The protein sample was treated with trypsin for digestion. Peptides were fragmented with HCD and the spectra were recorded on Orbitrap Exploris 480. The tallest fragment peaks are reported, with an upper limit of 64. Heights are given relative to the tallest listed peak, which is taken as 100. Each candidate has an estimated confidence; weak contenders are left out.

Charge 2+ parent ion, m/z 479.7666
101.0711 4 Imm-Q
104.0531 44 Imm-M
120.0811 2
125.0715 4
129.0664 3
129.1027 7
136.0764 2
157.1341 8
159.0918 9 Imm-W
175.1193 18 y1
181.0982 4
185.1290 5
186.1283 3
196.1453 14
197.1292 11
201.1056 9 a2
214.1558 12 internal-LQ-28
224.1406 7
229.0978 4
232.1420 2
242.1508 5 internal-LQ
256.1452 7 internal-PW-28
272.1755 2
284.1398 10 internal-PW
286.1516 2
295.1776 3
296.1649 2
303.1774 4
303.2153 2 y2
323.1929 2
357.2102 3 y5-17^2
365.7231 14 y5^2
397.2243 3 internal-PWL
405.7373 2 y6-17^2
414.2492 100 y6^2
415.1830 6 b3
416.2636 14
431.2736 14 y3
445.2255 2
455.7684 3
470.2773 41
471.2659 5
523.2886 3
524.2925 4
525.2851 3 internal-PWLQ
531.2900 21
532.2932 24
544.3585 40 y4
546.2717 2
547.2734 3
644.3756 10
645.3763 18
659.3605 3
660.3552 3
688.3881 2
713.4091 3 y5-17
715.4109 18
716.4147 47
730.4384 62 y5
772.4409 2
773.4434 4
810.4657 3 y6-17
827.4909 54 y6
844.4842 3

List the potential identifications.
MPWLQKR (90%)

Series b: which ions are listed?
b3.